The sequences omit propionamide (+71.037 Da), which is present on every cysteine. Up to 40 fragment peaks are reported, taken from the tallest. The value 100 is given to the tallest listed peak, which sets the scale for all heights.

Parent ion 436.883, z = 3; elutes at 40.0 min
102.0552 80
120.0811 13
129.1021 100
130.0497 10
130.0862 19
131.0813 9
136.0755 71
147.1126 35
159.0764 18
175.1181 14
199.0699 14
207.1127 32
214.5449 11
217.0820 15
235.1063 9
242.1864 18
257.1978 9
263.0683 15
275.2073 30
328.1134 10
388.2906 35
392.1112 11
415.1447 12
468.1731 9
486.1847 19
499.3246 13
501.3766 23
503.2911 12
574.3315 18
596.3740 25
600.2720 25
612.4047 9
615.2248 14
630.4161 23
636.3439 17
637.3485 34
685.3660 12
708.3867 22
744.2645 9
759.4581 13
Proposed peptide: M[Oxidation]DESAEELLKK (confident, 99%)
Elemental formula: C54H93N13O22S
Intensity explained: 54%
Bond coverage: 8 of 10
Source protein: ATP synthase subunit alpha, chloroplastic (atpA, A0A891ZMQ0)
Residues: 482-492
Observed mass: 1307.627 Da
Assigned peaks: {"y(1)": 147.1126, "y(2)": 275.2073, "y(3)": 388.2906, "y(4)": 501.3766, "y(5)": 630.4161, "y(6)": 759.4581, "b(2)": 263.0683, "b(3)": 392.1112, "y(1)-H2O": 129.1021, "y(1)-NH3": 130.0862, "y(2)-H2O": 257.1978, "y(5)-H2O": 612.4047, "b(2)-CH4SO": 199.0699, "b(3)-CH4SO": 328.1134, "b(4)-CH4SO": 415.1447, "b(5)-CH4SO": 486.1847, "b(6)-CH4SO": 615.2248, "b(7)-CH4SO": 744.2645, "immonium E": 102.0552}

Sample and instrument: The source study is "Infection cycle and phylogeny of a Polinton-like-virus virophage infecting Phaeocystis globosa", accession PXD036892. The sample: method: Q Exactive HF. Proteins were digested with trypsin. The technique used to fragment the peptides was HCD.